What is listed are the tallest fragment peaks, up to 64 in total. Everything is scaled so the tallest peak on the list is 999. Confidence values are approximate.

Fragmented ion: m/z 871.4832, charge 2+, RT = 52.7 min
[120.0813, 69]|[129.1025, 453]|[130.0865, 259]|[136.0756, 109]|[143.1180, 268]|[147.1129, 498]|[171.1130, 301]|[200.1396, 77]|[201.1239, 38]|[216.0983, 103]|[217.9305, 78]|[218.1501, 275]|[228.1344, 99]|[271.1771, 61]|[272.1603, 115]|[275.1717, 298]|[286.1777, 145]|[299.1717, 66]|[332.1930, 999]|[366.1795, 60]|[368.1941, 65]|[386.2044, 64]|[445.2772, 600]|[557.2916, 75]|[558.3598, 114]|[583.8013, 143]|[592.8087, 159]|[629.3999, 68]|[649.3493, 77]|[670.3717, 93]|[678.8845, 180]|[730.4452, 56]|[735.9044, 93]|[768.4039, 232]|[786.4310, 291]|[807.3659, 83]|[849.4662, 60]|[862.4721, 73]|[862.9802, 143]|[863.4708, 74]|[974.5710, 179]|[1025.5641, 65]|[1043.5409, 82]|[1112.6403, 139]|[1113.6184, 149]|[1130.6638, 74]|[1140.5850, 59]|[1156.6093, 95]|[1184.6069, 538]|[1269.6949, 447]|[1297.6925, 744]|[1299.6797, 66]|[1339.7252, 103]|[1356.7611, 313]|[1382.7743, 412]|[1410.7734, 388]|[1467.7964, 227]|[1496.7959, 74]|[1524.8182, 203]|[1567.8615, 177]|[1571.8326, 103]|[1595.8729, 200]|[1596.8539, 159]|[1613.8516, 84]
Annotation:
- immonium F, 120.0813
- y1-18, 129.1025
- y1-17, 130.0865
- a2, 143.1180
- y1, 147.1129
- b2, 171.1130
- y2-18, 200.1396
- y2-17, 201.1239
- internal-TN, 216.0983
- y2, 218.1501
- internal-IGG, 228.1344
- b3, 272.1603
- y3, 275.1717
- internal-TAI, 286.1777
- internal-IGGA, 299.1717
- y4, 332.1930
- b4-18, 368.1941
- b4, 386.2044
- y5, 445.2772
- b10^2+, 557.2916
- y6, 558.3598
- b11-18^2+, 583.8013
- b11^2+, 592.8087
- y7, 629.3999
- b12^2+, 649.3493
- y13-17^2+, 670.3717
- y13^2+, 678.8845
- y8, 730.4452
- y14^2+, 735.9044
- b7, 768.4039
- y15^2+, 786.4310
- parent-18^2+, 862.4721
- parent-18^2+ isotope, 862.9802
- y10, 974.5710
- y11, 1130.6638
- a11, 1156.6093
- b11, 1184.6069
- a12, 1269.6949
- b12, 1297.6925
- y13-17, 1339.7252
- y13, 1356.7611
- a13, 1382.7743
- b13, 1410.7734
- b14, 1467.7964
- b15, 1524.8182
Peptide candidates:
  AVTNPERPFTAIIGGAK, confident, 99%
Elemental formula: C78H128N22O23
Precursor error: -0.2 ppm
Cleavages seen: 13 of 16
Organism: Bacillus amyloliquefaciens

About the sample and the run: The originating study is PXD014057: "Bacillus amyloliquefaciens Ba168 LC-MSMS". The sample was sourced from Bacillus amyloliquefaciens. Shotgun proteomic profiling of the secreted proteins of the biocontrol strain Bacillus amyloliquefaciens Ba168 to identify antimicrobial proteins active against apple blue mold (Penicillium expansum). A single culture supernatant protein sample was analysed; no comparative groups. The sample: strain: Ba168 (CGMCC 6462); material: culture supernatant proteins; medium: inorganic nitrogen medium (glucose, ammonium sulfate); time: 72 h; extract: ammonium sulfate precipitate, tryptic digest. The peptides come from proteins digested with trypsin. The experiment used Q Exactive as its mass spectrometer.